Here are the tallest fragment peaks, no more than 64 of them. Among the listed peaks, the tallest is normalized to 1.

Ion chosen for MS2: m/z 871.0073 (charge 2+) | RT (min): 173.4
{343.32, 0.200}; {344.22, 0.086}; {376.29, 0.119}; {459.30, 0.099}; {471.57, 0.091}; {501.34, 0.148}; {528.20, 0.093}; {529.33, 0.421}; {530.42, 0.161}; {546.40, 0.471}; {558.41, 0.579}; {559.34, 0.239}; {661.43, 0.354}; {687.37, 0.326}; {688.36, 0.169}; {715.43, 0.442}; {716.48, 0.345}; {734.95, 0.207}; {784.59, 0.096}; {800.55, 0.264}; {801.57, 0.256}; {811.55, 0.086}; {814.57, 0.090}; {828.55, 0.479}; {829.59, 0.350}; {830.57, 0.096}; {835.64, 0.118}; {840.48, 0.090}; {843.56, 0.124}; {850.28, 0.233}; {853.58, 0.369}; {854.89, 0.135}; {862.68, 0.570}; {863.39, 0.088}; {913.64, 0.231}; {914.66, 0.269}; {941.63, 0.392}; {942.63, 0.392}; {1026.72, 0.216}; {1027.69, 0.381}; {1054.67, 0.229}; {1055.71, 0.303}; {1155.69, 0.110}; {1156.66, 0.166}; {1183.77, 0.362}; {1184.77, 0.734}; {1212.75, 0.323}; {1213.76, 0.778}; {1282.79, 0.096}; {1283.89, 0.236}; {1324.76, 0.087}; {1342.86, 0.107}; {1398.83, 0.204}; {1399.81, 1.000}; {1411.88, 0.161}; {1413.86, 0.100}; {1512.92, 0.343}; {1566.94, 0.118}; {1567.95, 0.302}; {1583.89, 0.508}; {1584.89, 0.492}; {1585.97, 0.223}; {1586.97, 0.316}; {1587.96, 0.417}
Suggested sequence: [TMT6plex]-LGEGELLLEVQGVR (99%)
PTMs: a TMT 6/10/11-plex tag on the N-terminus; Theoretical neutral mass: 1739.9984 Da; Error: +0.9 ppm; Matched intensity: 34%; Protein's organism: Homo sapiens; Residues the ladder does not order: G2-E3, Q11-V13
Fragment matches: 343.32 b1+, 459.30 y4+, 501.34 a3+, 529.33 b3+, 530.42 b3+ isotope, 558.41 y5+, 559.34 y5+ isotope, 687.37 y6+, 688.36 y6+ isotope, 715.43 b5+, 800.55 y7+, 828.55 b6+, 913.64 y8+, 941.63 b7+, 1026.72 y9+, 1054.67 b8+, 1155.69 y10+, 1183.77 b9+, 1212.75 y11+, 1282.79 b10+, 1324.76 y12-NH3+, 1398.83 y13+, 1566.94 b13+

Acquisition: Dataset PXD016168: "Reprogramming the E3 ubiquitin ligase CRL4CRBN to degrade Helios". Sample from Homo sapiens. The sample: run type: fraction series; strain: Jurkat; material: cells; health: T-cell acute lymphoblastic leukemia cell line; time: 4 hours; tmt channels: vehicle (DMSO) x3, ALV1 1 µM, ALV2 1 µM; fraction: 16. Digested with trypsin. MS/MS on Orbitrap Fusion Lumos, fragmentation by CID. Low-resolution MS/MS; allow 0.5 m/z on fragment masses.